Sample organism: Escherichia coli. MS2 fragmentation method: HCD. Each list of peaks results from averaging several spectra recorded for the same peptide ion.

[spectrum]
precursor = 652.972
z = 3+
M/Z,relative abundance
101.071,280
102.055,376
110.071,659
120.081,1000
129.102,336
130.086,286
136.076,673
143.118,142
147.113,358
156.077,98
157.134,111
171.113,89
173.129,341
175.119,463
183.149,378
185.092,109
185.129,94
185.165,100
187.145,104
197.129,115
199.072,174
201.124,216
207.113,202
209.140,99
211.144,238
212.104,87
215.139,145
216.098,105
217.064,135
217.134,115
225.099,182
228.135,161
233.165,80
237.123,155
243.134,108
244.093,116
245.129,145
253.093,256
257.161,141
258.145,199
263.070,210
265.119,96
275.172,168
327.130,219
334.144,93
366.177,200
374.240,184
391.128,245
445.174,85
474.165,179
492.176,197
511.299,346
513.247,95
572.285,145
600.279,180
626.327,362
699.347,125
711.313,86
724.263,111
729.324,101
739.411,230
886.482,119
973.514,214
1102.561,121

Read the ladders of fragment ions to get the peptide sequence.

The precursor has m/z 652.972 and charge 3+, which gives a neutral mass of 1955.894 Da.

y ladder, starting at 19.018 for water plus a proton, read from the C-terminus:
y1 147.113: +128.095 = K
y2 275.172: +128.059 = Q
y3 374.240: +99.068 = V
y4 511.299: +137.059 = H
y5 626.327: +115.028 = a mass that would fit D
y6 739.411: +113.084 = L/I
y7 886.482: +147.071 = F
y8 973.514: +87.032 = S
y9 1102.561: +129.047 = E
Step from the final y ion to the whole peptide (MH+): 854.34 = a gap that this step does not resolve

With a proton (1.007) as the starting point, the b ladder from the N-terminus reads:
b2 263.070: +262.063 = maybe D + M(+15.99), or M + M; order not shown
b3 391.128: +128.058 = Q
b4 492.176: +101.048 = T

Given the precursor mass, the b ion at 492.176 and the y ion at 1102.561 break bonds that are 363.17 apart: a gap that this step does not resolve

These steps get as far as <262.063>QT<363.17>ESFL<115.028>HVQK, leaving the gaps open. L stands for leucine or isoleucine, which have the same mass.

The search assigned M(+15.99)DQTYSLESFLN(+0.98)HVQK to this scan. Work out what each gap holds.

Gap 262.063 -> M(+15.99)D (262.062)
Gap 363.17 -> YSL (363.179)
Gap 115.028 -> N(+0.98) (115.027)
The whole peptide comes to 1955.893 Da, against 1955.894 measured.

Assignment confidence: confident
Labelled peaks: 147.113 (y1); 275.172 (y2); 374.240 (y3); 511.299 (y4); 626.327 (y5); 739.411 (y6); 886.482 (y7); 973.514 (y8); 1102.561 (y9); 263.070 (b2); 391.128 (b3); 492.176 (b4); 129.102 (y1-18); 130.086 (y1-17); 257.161 (y2-18); 258.145 (y2-17); 199.072 (b2-64); 327.130 (b3-64); 474.165 (b4-18); 724.263 (b6-18); 173.129 (internal SL-28); 201.124 (internal SL); 215.139 (internal LE-28); 216.098 (internal DQ-28); 225.099 (internal N(+0.98)H-28); 228.135 (internal VQ); 237.123 (internal TY-28); 243.134 (internal LE); 244.093 (internal DQ); 253.093 (internal N(+0.98)H); 265.119 (internal TY); 366.177 (internal LN(+0.98)H); 513.247 (internal FLN(+0.98)H); 101.071 (imm Q); 102.055 (imm E); 110.071 (imm H); 120.081 (imm F); 136.076 (imm Y)